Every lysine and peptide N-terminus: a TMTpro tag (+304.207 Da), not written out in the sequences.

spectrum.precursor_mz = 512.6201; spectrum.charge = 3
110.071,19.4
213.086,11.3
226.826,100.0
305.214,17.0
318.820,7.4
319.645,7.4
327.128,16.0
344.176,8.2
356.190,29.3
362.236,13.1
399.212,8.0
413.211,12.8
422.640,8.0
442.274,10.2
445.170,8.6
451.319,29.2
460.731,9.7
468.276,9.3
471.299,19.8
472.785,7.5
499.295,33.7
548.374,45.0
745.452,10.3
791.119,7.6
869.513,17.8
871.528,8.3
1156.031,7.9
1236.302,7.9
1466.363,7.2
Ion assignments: y1 (451.32); y2 (548.37); b1 (362.24); b2 (499.30); b4(2+) (356.19); b5(2+) (413.21); a2 (471.30); internal PD (213.09); internal PDN (327.13); immonium H (110.07); cleaved tag (305.21)
Putative IDs:
  GHPDNYPK (confident)
PTMs: only the fixed ones
Chemical formula: C57[13C]14H108N14[15N]4O19
Calculated monoisotopic mass: 1534.8389 Da
Precursor mass error: -0.3 ppm
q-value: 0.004
Protein match: Uncharacterized protein (Bd0082, Q6MRJ7)
Location: 307-314
Organism: Bdellovibrio bacteriovorus
Stretches of unproven order: P3-D4

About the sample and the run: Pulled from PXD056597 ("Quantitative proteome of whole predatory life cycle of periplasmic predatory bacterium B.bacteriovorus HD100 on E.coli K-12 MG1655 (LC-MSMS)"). The sample is from Bdellovibrio bacteriovorus HD100. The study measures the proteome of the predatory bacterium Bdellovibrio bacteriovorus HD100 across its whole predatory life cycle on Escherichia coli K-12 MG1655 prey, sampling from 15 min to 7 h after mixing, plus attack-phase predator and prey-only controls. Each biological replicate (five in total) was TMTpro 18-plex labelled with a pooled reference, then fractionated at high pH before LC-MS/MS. Experimental condition: strain: HD100 and K-12 MG1655; material: cell pellet; genotype: wild type; medium: Ca/HEPES buffer. Proteins were proteolysed with trypsin. Spectra from Orbitrap Fusion Lumos.